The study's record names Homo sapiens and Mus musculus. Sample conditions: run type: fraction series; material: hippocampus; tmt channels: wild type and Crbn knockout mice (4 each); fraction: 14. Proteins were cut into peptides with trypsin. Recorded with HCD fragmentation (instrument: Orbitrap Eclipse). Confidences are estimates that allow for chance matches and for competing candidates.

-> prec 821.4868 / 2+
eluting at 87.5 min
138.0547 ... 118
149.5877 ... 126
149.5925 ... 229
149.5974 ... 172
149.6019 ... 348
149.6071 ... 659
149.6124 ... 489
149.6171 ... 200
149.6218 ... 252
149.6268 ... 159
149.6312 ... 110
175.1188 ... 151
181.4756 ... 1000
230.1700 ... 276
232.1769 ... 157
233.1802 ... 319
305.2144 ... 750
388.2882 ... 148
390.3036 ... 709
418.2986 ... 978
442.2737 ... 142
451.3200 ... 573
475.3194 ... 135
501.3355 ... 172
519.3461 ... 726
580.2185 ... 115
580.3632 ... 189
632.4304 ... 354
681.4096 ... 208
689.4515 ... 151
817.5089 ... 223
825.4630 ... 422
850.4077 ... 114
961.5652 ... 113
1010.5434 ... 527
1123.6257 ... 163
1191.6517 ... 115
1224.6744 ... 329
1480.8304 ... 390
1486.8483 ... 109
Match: [TMTpro]-ITIGQGSTEK[TMTpro] 0.99
Molecular formula: C59[13C]14H126N14[15N]4O23
Calculated mass: 1640.9594 Da
Share of listed intensity explained: 53%
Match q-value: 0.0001
Source protein: Monofunctional C1-tetrahydrofolate synthase, mitochondrial (Mthfd1l, Q3V3R1)
Location: 586-595
Taxon: Mus musculus
Neutral mass: 1640.959 Da
Peaks accounted for:
ion	m/z
intact tag	305.2144
a1	390.3036
b1	418.2986
y1	451.3200
b2-H2O	501.3355
b2	519.3461
y2	580.3632
b3	632.4304
y3	681.4096
b4	689.4515
b5	817.5089
y5	825.4630
b7	961.5652
y7	1010.5434
y8	1123.6257
b9	1191.6517
y9	1224.6744